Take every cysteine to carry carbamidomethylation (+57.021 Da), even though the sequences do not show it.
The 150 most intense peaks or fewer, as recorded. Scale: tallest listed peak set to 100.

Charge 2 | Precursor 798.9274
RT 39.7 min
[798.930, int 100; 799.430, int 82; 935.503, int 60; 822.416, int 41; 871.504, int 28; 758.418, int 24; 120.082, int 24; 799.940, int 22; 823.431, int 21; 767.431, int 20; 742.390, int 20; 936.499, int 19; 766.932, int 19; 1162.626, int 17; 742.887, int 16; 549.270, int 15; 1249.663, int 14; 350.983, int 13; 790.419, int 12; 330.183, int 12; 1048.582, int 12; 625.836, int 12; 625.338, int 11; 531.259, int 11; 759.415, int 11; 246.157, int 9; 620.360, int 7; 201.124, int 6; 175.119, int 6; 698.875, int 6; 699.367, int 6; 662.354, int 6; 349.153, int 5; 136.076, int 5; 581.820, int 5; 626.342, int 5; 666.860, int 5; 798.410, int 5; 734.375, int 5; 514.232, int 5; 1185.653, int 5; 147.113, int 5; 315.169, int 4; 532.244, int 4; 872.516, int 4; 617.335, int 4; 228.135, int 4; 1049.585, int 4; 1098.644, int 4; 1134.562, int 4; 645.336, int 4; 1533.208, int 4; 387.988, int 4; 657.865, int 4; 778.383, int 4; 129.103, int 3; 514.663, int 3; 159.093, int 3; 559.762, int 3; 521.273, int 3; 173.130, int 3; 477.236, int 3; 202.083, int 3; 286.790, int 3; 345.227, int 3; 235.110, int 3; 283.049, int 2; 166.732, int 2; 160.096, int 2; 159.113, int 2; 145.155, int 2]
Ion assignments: 175.12 (y1 +R), 246.16 (y2 +A), 345.23 (y3 +V), 620.36 (y5 +M[Oxidation]K), 822.42 (y7 +SD), 935.50 (y8 +I), 1048.58 (y9 +I), 1162.63 (y10 +N), 581.82 (y10(2+)), 1249.66 (y11 +S), 625.34 (y11(2+)), 698.88 (y12(2+) +F), 742.39 (y13(2+) +S), 201.12 (b2 +IS), 549.27 (b5 +FSN), 662.35 (b6 +I), 871.50 (y8-64), 330.18 (b3-18), 531.26 (b5-18), 532.24 (b5-17), 645.34 (b6-17), 758.42 (b7-17), 173.13 (a2), 521.27 (a5), 766.93 (precursor-64(2+)), 790.42 (precursor-17(2+)), 798.93 (precursor(2+)), 202.08 (internal SN), 228.14 (internal NI), 235.11 (internal SF), 315.17 (internal SNI), 349.15 (internal FSN), 120.08 (imm F), 625.84 (y11(2+)+i), 626.34 (y11(2+)+2i), 742.89 (y13(2+)+i), 759.42 (b7-17+i), 767.43 (precursor-64(2+)+i), 799.43 (precursor(2+)+i), 936.50 (y8+i), 1049.59 (y9+i)
Best match: ISFSNIISDM[Oxidation]KVAR (prob. 0.99)
Elemental formula: C69H117N19O22S
Calculated monoisotopic mass: 1595.8341 Da
Precursor error: +3.8 ppm
Intensity explained: 81%
Backbone bonds with an ion: 11 of 13
Species: Homo sapiens
Observed mass: 1595.840 Da

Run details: This one is from Homo sapiens. Cleavage enzyme: trypsin. For these spectra the fragmentation method was HCD.